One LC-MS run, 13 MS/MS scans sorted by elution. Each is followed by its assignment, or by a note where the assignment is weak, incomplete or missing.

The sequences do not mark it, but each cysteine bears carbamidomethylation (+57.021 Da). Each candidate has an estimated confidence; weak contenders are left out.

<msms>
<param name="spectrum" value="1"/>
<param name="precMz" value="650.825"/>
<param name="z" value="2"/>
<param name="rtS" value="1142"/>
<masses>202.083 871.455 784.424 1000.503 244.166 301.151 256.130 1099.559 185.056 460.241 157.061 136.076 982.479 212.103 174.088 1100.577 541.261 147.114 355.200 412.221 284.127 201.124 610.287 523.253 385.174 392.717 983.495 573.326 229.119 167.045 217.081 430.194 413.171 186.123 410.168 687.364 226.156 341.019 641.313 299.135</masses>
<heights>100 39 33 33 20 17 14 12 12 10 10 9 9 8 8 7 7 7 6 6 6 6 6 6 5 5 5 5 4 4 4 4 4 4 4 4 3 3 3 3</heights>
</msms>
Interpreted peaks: 147.114 y1; 244.166 y2; 460.241 y4; 573.326 y5; 687.364 y6; 784.424 y7; 392.717 y7++; 871.455 y8; 1000.503 y9; 1099.559 y10; 202.083 b2; 301.151 b3; 430.194 b4; 226.156 y2-H2O; 355.200 y3-H2O; 982.479 y9-H2O; 185.056 b2-NH3; 284.127 b3-NH3; 413.171 b4-NH3; 174.088 a2; 201.124 int(IS); 212.103 int(PN); 217.081 int(ES); 229.119 int(VE); 299.135 int(SPN); 412.221 int(SPNI); 541.261 int(PNISE)
What it could be:
#1 SNVESPNISEPK (very high)
Mods: none | Calculated mass: 1299.6307 Da | Bonds covered: 9 of 11 | Residues whose order the peaks leave open: S1-N2, S9-E10

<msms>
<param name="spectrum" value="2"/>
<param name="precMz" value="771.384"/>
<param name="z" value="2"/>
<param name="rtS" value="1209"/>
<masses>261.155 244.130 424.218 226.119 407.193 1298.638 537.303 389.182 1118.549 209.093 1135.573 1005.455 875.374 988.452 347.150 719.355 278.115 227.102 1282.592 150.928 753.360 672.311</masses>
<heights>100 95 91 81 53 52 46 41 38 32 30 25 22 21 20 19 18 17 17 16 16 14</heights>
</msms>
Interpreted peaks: 261.155 y2; 424.218 y3; 537.303 y4; 1135.573 y9; 1298.638 y10; 244.130 b2; 407.193 b3; 1005.455 b8; 1118.549 b9; 226.119 b2-H2O; 227.102 b2-NH3; 389.182 b3-H2O; 278.115 int(YN)
What it could be:
#1 DKYNEQNIIYNK (high)
Mods: none | Calculated mass: 1540.7522 Da | Bonds covered: 5 of 11 | Residues whose order the peaks leave open: D1-K2, N4-I8, N11-K12

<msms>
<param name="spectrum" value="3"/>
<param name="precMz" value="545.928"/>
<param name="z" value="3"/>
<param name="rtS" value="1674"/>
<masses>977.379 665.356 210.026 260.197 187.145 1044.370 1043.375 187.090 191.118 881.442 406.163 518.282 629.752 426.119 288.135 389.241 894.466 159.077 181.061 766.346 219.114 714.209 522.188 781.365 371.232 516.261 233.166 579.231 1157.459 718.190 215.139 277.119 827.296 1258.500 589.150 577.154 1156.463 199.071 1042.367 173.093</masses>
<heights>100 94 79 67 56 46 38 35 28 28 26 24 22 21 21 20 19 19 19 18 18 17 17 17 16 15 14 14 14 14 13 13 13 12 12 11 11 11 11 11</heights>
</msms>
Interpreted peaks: 260.197 y2; 389.241 y3; 781.365 y6; 894.466 y7; 516.261 y8++; 371.232 y3-H2O
What it could be:
#1 EDFNVHLYDNEIK (high)
Mods: none | Calculated mass: 1634.7577 Da | Bonds covered: 5 of 12 | Residues whose order the peaks leave open: E1-V5, Y8-N10, I12-K13

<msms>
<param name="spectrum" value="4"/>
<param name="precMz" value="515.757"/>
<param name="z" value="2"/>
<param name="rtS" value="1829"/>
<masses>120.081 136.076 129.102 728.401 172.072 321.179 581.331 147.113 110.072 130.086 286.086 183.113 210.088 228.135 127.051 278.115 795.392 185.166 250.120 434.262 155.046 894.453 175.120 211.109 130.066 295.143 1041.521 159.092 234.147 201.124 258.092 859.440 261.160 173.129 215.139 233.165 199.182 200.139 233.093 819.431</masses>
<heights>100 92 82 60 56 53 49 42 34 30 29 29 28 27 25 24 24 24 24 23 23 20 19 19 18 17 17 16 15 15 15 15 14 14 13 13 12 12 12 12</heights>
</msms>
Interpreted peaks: 147.113 y1; 234.147 y2; 321.179 y3; 434.262 y4; 581.331 y5; 728.401 y6; 859.440 y7; 172.072 b2; 129.102 y1-H2O; 130.086 y1-NH3; 155.046 b2-NH3; 286.086 b3-NH3; 173.129 int(IS-CO); 183.113 int(IS-H2O); 201.124 int(IS); 233.165 int(FI-CO); 261.160 int(FI); 295.143 int(FF); 120.081 Imm-F
What it could be:
#1 GNMFFISSK (very high)
Mods: none | Calculated mass: 1029.4954 Da | Bonds covered: 7 of 8 | Residues whose order the peaks leave open: G1-N2

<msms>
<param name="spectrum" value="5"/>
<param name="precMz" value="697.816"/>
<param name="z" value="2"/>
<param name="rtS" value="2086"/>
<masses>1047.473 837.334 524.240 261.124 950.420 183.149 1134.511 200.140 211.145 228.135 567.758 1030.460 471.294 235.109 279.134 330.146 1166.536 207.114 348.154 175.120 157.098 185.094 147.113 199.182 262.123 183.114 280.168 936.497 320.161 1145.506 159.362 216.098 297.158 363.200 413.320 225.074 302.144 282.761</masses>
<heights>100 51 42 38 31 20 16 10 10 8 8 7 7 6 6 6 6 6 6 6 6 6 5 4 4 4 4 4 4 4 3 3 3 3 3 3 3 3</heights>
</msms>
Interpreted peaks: 175.120 y1; 1047.473 y8; 524.240 y8++; 1134.511 y9; 567.758 y9++; 261.124 b2; 348.154 b3; 1030.460 y8-NH3; 330.146 b3-H2O; 320.161 a3; 157.098 int(PS-CO); 185.094 int(PS)
What it could be:
#1 YPSNYNAWSHR (moderate)

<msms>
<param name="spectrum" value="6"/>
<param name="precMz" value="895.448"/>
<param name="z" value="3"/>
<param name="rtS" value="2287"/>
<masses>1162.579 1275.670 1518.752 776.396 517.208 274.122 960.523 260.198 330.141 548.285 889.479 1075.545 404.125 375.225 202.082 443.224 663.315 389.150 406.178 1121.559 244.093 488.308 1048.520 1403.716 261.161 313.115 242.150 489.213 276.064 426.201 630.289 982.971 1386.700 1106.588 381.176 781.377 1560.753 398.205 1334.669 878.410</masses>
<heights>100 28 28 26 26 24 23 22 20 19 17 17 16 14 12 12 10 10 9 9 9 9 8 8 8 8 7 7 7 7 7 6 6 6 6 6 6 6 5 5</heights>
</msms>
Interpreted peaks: 260.198 y2; 375.225 y3; 488.308 y4; 1334.669 y11; 1121.559 y18++; 202.082 b2; 330.141 b3; 443.224 b4; 1560.753 y13-NH3; 982.971 y16-NH3++; 313.115 b3-NH3; 426.201 b4-NH3; 781.377 b13-H2O++
What it could be:
#1 SNQLFIQEFDKDNFNENIIDIK (high)
Mods: none | Calculated mass: 2683.3130 Da | Bonds covered: 7 of 21 | Residues whose order the peaks leave open: S1-N2, F5-K11, D12-I18, I21-K22

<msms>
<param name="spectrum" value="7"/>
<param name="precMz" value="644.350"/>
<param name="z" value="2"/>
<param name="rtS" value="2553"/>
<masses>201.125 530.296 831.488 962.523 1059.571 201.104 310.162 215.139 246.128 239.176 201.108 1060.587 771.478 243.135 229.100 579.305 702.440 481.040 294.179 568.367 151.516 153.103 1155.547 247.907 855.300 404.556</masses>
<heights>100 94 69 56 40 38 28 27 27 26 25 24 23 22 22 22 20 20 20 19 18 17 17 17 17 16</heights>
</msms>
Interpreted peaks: 702.440 y6; 831.488 y7; 962.523 y8; 1059.571 y9; 530.296 y9++; 201.125 a2; 201.104 int(PM-CO); 215.139 int(EL-CO); 229.100 int(PM); 243.135 int(EL)
What it could be:
#1 DIPMELSELLK (high)
Mods: none | Calculated mass: 1286.6792 Da | Bonds covered: 4 of 10 | Residues whose order the peaks leave open: D1-I2, L6-K11

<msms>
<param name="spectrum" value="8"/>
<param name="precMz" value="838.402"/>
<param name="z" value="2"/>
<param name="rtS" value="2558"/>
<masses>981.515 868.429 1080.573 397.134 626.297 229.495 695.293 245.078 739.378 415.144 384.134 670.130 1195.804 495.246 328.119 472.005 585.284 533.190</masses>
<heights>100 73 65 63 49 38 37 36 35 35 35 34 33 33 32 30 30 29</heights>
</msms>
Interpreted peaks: 626.297 y5; 739.378 y6; 868.429 y7; 981.515 y8; 1080.573 y9; 245.078 b2; 695.293 b6; 328.119 b3-H2O; 415.144 b4-H2O
What it could be:
#1 EDTSYVIELMNSFK (high)
Mods: none | Calculated mass: 1674.7811 Da | Bonds covered: 6 of 13 | Residues whose order the peaks leave open: E1-D2, T3-Y5, M10-K14

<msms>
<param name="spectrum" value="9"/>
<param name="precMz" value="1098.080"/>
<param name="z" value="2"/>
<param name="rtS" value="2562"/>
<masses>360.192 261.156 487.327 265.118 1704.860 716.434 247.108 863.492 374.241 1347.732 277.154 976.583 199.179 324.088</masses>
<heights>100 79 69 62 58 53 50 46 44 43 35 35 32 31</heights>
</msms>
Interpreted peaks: 261.156 y2; 374.241 y3; 487.327 y4; 716.434 y6; 863.492 y7; 976.583 y8; 1347.732 y11; 1704.860 y14; 265.118 b2; 247.108 b2-H2O; 360.192 b3-H2O
What it could be:
#1 YTLLNNEQENLFTQLLNK (very high)
Mods: none | Calculated mass: 2194.1270 Da | Bonds covered: 9 of 17 | Residues whose order the peaks leave open: Y1-T2, N5-E7, Q8-N10, T13-Q14, N17-K18

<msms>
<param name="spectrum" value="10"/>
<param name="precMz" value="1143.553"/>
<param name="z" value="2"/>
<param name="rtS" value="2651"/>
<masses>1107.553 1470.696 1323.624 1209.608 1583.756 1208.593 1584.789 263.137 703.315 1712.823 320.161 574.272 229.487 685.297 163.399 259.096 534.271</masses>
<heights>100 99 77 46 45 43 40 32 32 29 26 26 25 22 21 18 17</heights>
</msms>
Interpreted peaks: 534.271 y4; 1107.553 y9; 1208.593 y10; 1323.624 y11; 1470.696 y12; 1712.823 y14; 574.272 b5; 703.315 b6
What it could be:
#1 LTTEEELFDTPLSFEEVMR (high)
Mods: none | Calculated mass: 2285.0773 Da | Bonds covered: 7 of 18 | Residues whose order the peaks leave open: L1-E5, P11-E15, E16-R19

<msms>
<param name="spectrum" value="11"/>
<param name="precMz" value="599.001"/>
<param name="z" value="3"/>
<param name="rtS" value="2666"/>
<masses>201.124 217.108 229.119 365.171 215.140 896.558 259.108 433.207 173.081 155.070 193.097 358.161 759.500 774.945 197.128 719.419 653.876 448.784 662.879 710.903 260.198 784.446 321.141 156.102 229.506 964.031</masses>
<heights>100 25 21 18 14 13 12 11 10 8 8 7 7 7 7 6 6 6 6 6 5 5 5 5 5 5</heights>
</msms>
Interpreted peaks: 260.198 y2; 759.500 y7; 896.558 y8; 448.784 y8++; 662.879 y12++; 719.419 y13++; 229.119 b2; 358.161 b3; 653.876 y12-H2O++; 710.903 y13-NH3++; 201.124 a2; 197.128 int(LT-H2O); 215.140 int(LT)
What it could be:
#1 DIEIEDAIHTAILTLK (moderate)
#2 DLELEDAIHTAILTLK (very low)
These differ only by I and L, which have the same mass.

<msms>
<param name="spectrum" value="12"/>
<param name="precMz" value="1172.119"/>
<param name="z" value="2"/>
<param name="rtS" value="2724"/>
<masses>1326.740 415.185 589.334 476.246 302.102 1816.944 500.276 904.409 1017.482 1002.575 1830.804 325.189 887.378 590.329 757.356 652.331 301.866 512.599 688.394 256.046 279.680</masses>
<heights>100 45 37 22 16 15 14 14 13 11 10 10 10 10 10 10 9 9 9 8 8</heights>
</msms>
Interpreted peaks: 476.246 y4; 589.334 y5; 688.394 y6; 1002.575 y9; 1326.740 y12; 415.185 b4; 904.409 b8; 1017.482 b9; 887.378 b8-NH3; 302.102 int(DAD); 325.189 int(NLP)
What it could be:
#1 IDADIFDNLPNLNSLVLTNNK (high)
Mods: none | Calculated mass: 2342.2118 Da | Bonds covered: 7 of 20 | Residues whose order the peaks leave open: I1-D4, I5-N8, P10-L12, N13-L15, T18-K21

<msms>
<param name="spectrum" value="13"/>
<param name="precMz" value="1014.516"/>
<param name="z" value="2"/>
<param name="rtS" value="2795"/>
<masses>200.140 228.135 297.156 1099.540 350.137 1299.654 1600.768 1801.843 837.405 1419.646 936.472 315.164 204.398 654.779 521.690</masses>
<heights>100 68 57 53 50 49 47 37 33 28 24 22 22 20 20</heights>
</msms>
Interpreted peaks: 837.405 y7; 936.472 y8; 1099.540 y9; 1299.654 y11; 1600.768 y14; 228.135 b2; 315.164 b3; 297.156 b3-H2O; 200.140 a2
What it could be:
#1 NISISDVSLYVTTIMEDK (high)
Mods: none | Calculated mass: 2027.0133 Da | Bonds covered: 7 of 17 | Residues whose order the peaks leave open: N1-I2, S5-V7, S8-L9, T12-K18

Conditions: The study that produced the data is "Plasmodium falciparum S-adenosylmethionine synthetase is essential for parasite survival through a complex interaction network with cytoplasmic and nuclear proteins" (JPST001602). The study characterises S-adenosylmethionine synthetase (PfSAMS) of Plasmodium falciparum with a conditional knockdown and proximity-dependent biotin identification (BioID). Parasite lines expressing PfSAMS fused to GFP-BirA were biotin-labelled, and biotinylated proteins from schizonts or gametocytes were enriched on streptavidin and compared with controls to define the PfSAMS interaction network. Conditions of this sample: organism: Plasmodium falciparum; strain: NF54; extract: streptavidin pull-down of biotinylated proteins; method: nanoLC-MS/MS Orbitrap Exploris 480 DDA positive mode. The sample was digested using trypsin. The experiment used HCD for fragmentation.